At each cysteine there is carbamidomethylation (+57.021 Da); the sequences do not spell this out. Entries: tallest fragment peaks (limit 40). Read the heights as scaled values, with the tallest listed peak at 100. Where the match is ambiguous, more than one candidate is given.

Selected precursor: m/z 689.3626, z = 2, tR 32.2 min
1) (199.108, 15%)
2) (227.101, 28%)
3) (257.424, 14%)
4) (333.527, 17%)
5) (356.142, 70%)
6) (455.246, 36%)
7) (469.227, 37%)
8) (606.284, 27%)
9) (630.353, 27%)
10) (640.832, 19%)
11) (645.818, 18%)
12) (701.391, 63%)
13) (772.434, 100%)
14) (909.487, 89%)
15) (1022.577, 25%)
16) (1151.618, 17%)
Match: PEELHAAALEAAR
Estimated probability: 0.99
Mods: none | Calculated monoisotopic mass: 1376.7048 Da | Bond coverage: 7 of 12 | Observed mass: 1376.711 Da | Termini: one end was not made by the enzyme | Stretches of unproven order: A8-R13
Peak labels:
m/z 199.11: a2
m/z 227.10: b2
m/z 356.14: b3
m/z 455.25: y9(2+)
m/z 469.23: b4
m/z 606.28: b5
m/z 630.35: y6
m/z 640.83: y12(2+)
m/z 701.39: y7
m/z 772.43: y8
m/z 909.49: y9
m/z 1022.58: y10
m/z 1151.62: y11

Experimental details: The peptides result from digestion with trypsin. Measured on Orbitrap Exploris 480 (HCD).